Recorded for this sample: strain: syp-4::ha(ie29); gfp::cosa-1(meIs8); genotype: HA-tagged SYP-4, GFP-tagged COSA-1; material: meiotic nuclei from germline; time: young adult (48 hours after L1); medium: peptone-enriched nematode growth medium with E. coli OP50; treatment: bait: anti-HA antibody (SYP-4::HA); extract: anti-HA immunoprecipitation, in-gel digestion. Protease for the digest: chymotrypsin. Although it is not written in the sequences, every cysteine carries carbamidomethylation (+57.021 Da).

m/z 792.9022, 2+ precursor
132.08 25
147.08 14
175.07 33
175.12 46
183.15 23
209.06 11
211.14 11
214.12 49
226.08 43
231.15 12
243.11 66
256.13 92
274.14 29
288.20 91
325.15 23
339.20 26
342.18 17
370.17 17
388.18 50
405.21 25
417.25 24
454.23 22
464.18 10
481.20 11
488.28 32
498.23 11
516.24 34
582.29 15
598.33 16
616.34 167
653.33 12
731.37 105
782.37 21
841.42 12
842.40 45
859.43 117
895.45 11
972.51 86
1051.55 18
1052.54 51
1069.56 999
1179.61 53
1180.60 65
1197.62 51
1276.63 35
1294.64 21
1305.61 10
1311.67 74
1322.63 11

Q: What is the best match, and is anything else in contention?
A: SSVNQPLQDQAEIR - very strong, 99%

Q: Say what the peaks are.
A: 147.08: a2; 175.07: b2; 175.12: y1; 183.15: PL-CO internal; 211.14: PL internal; 214.12: VN internal; 243.11: NQ internal; 256.13: b3-H2O; 274.14: b3; 288.20: y2; 339.20: QPL internal; 342.18: VNQ internal; 370.17: b4-H2O; 388.18: b4; 417.25: y3; 454.23: PLQD internal; 488.28: y4; 498.23: b5-H2O; 516.24: b5; 582.29: PLQDQ internal; 598.33: y5-H2O; 616.34: y5; 653.33: PLQDQA internal; 731.37: y6; 841.42: y7-H2O; 842.40: y7-NH3; 859.43: y7; 972.51: y8; 1051.55: y9-H2O; 1052.54: y9-NH3; 1069.56: y9; 1179.61: y10-H2O; 1180.60: y10-NH3; 1197.62: y10; 1294.64: y11-NH3; 1311.67: y11

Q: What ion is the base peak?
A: m/z 1069.56 is assigned as y9, that is, the last 9 residues (PLQDQAEIR), charge 1+.